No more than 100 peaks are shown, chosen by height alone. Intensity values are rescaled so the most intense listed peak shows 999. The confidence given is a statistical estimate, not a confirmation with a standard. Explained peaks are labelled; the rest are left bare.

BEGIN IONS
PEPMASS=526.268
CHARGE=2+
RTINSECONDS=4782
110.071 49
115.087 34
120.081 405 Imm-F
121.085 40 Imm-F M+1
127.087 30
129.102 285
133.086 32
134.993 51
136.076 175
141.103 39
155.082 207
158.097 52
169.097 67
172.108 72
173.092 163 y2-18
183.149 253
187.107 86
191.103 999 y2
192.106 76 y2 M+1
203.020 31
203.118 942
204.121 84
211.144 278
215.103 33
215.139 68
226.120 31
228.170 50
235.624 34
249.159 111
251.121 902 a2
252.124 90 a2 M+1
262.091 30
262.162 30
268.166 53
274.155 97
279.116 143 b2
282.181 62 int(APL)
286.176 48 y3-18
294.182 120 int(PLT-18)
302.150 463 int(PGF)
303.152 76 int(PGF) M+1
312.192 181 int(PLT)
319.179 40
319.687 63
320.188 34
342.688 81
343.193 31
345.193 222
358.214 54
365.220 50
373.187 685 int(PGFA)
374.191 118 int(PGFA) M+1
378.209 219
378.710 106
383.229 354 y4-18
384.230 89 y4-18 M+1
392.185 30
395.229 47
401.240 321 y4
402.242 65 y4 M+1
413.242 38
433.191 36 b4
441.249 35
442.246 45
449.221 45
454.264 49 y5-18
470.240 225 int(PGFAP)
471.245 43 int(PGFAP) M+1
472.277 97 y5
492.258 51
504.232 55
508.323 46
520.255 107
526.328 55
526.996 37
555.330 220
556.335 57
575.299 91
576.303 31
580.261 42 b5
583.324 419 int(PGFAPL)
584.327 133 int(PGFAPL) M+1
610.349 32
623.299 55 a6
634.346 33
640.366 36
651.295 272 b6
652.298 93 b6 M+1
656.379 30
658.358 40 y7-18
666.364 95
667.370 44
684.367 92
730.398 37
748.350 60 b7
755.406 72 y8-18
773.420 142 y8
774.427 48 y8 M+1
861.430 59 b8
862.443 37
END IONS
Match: FMPGFAPLTA (prob. 99%)
PTMs: none
Molecular formula: C51H74N10O12S
Calculated mass: 1050.5208 Da
Bonds covered: 6 of 9
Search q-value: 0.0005
Observed mass: 1050.521 Da
Order taken from the database: F1-M2, P3-G4, T9-A10

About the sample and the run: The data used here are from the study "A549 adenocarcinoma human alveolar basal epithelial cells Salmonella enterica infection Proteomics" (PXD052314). Species in the dataset: Escherichia coli and Homo sapiens. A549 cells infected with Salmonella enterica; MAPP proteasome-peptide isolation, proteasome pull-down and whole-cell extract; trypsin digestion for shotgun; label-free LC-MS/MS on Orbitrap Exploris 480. Conditions of this sample: strain: A549; material: cells. Data were acquired on peptides that had not been treated with a protease. Spectra were acquired by HCD fragmentation; the instrument was Orbitrap Exploris 480.